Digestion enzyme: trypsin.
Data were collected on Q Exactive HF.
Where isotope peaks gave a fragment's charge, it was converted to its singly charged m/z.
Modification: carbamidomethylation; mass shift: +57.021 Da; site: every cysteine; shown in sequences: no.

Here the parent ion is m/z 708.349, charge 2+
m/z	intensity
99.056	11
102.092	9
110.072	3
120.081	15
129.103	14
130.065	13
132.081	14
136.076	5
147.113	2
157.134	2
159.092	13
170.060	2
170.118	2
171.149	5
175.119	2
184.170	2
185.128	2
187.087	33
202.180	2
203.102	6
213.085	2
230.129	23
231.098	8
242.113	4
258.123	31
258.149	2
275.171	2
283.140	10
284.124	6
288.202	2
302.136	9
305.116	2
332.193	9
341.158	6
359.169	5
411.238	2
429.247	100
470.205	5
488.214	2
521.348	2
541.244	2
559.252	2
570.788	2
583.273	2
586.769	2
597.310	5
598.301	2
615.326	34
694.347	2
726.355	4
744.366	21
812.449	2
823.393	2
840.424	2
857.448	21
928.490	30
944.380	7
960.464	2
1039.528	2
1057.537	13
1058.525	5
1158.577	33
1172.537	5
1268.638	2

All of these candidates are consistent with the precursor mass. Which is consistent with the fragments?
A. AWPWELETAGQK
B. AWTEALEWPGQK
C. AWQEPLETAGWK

B: AWTEALEWPGQK. Matching b and y ions: 5 for A, 14 for B and 3 for C.

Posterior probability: 99%
Annotation:
| m/z | ion |
|---|---|
| 129.103 | y1-H2O |
| 147.113 | y1 |
| 157.134 | AL-CO internal |
| 159.092 | imm(W) |
| 185.128 | AL internal |
| 203.102 | TE-CO internal |
| 213.085 | TE-H2O internal |
| 230.129 | a2 |
| 231.098 | TE internal |
| 258.123 | b2 |
| 258.149 | y2-NH3 |
| 275.171 | y2 |
| 283.140 | PGQ internal |
| 284.124 | TEA-H2O internal |
| 302.136 | TEA internal |
| 332.193 | y3 |
| 341.158 | b3-H2O |
| 359.169 | b3 |
| 411.238 | y4-H2O |
| 429.247 | y4 |
| 470.205 | b4-H2O |
| 488.214 | b4 |
| 541.244 | b5-H2O |
| 559.252 | b5 |
| 570.788 | y10-H2O++ |
| 598.301 | y5-NH3 |
| 615.326 | y5 |
| 726.355 | y6-H2O |
| 744.366 | y6 |
| 840.424 | y7-NH3 |
| 857.448 | y7 |
| 928.490 | y8 |
| 1039.528 | y9-H2O |
| 1057.537 | y9 |
| 1158.577 | y10 |